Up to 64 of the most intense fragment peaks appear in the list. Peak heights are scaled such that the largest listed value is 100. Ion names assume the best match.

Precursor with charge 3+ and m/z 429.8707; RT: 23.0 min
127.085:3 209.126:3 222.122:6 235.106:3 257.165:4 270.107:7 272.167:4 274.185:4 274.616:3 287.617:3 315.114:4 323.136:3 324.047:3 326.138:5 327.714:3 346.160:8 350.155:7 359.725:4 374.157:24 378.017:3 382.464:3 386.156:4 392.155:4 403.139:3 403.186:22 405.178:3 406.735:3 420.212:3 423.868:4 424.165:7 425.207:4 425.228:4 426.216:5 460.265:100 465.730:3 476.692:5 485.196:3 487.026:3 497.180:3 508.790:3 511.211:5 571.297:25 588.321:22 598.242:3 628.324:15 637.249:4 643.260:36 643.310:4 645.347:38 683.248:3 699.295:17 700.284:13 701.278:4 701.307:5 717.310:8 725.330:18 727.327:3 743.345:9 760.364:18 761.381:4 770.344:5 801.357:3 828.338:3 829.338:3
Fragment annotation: 222.122 -> y3-NH3++ | 257.165 -> y2-NH3+ | 270.107 -> int. GPD | 274.185 -> y2+ | 346.160 -> a2+ | 374.157 -> b2+ | 403.186 -> a3+ | 420.212 -> y7-H2O++ | 423.868 -> precursor-H2O+++ | 460.265 -> y3+ | 511.211 -> b4-NH3+ | 571.297 -> y4-NH3+ | 588.321 -> y4+ | 628.324 -> y5-NH3+ | 643.260 -> b5+ | 645.347 -> y5+ | 683.248 -> b6-NH3+ | 700.284 -> b6+ | 743.345 -> y6-NH3+ | 760.364 -> y6+ | 828.338 -> b7+ | 829.338 -> b7+ 13C
Proposed peptides:
- [Carbamidomethyl]-RC[Carbamidomethyl]GPDGQWVR (moderate)
Neutral mass: 1286.590 Da

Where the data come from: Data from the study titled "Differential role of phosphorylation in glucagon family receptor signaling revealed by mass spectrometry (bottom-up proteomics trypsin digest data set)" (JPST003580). The sample comes from Homo sapiens. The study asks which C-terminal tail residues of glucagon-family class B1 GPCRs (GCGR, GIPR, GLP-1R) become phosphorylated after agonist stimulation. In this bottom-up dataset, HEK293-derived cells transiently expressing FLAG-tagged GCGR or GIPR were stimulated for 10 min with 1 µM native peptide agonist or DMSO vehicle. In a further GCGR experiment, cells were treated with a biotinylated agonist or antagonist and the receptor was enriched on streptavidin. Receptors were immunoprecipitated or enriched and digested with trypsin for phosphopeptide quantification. The sample: strain: FreeStyle 293-F; material: cells; treatment: vehicle (DMSO); time: 10 min. Enzymatic digestion was performed using trypsin.